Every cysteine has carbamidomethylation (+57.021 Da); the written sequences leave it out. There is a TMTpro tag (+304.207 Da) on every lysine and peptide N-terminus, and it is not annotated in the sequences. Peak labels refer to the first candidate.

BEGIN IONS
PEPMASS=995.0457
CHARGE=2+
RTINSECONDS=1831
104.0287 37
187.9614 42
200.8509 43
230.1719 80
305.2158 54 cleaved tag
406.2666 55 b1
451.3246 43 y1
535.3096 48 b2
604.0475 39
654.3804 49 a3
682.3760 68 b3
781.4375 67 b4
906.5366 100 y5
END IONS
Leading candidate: TEFVGGSTPEQTK - 0.99
Molecular formula: C75[13C]14H143N17[15N]4O29 | Mass error: +2.9 ppm | Intensity explained: 67% | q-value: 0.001 | Protein's organism: Mus musculus | Measured neutral mass: 1988.077 Da | Stretches of unproven order: G5-T8, P9-T12

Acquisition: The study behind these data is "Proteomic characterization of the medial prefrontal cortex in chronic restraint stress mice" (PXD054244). Species sampled: Mus musculus. Sample conditions: material: medial prefrontal cortex. Proteins were proteolysed with trypsin. Data acquired on Orbitrap Fusion Lumos.